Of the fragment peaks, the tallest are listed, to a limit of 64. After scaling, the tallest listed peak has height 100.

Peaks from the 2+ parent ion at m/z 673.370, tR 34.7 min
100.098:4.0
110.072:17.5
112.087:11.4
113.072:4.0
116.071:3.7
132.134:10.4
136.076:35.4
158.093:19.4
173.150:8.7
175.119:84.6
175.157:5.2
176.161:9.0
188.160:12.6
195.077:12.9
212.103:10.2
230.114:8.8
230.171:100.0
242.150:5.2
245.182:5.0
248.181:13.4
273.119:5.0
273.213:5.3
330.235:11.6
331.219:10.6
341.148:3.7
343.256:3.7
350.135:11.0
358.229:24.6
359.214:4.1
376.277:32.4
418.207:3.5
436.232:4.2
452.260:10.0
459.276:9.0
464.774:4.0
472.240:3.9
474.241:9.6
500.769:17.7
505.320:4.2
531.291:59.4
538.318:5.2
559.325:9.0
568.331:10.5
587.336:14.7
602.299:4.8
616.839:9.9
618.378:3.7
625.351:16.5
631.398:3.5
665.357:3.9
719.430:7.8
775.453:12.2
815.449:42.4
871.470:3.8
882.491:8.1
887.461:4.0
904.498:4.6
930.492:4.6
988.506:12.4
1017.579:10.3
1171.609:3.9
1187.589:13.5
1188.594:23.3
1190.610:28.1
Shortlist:
#1 [TMT6plex]-QTQLDLQDR - near certain, 98%
Modifications: a TMT 6/10/11-plex tag on the N-terminus; Monoisotopic mass: 1344.7200 Da; Bonds covered: 6 of 8; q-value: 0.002; Taxon: Oreochromis niloticus; Residues the ladder does not order: L4-D5, Q7-D8
Labelled peaks: {"Imm-R-17": 112.09, "y1-17": 158.09, "y1": 175.12, "cleaved tag": 230.17, "y2-17": 273.12, "a1": 330.24, "b1": 358.23, "y3": 418.21, "b2": 459.28, "y4": 531.29, "b3": 587.34, "b5": 815.45, "y7": 887.46, "y8": 988.51, "b8": 1171.61}

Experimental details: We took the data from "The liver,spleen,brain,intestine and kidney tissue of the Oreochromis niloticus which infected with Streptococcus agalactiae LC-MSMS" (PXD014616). Taxon: Oreochromis niloticus niloticus. Conditions of this sample: fraction: 5. Protease: trypsin. Instrument: Q Exactive (fragmentation by HCD).